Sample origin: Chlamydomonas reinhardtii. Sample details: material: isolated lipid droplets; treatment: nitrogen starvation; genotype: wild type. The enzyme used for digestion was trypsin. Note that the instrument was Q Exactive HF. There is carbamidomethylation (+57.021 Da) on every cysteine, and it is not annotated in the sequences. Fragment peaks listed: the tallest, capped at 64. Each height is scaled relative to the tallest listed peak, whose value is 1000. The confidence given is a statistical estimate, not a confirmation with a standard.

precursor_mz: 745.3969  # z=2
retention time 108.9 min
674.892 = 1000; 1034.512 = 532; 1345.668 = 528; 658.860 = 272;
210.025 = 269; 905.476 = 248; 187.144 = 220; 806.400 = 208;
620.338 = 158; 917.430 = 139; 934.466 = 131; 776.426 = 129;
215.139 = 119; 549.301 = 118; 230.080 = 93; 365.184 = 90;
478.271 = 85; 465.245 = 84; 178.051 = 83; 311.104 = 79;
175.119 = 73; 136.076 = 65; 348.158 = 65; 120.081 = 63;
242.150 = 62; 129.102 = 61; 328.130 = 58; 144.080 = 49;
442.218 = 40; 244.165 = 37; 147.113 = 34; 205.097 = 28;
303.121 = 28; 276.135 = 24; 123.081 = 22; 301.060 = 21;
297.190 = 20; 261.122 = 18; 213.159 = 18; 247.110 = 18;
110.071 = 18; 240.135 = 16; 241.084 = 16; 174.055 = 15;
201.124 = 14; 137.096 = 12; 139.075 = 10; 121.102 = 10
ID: TIIQEEGVAALW[+31.9898]K, probability 0.90
Modified residues: dioxidation on W12
Chemical formula: C67H108N16O22
Calculated mass: 1488.7824 Da
Intensity explained: 35%
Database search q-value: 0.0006
Protein: Uncharacterized protein (CHLRE_06g260200v5, A8HXK7)
Protein's organism: Chlamydomonas reinhardtii
What each peak is: y1-H2O at 129.102, y1 at 147.113, a2 at 187.144, b2 at 215.139, VAA internal at 242.150, y2-NH3 at 348.158, y2 at 365.184, y3 at 478.271, y4 at 549.301, y5 at 620.338, y7 at 776.426, y8 at 905.476, y9 at 1034.512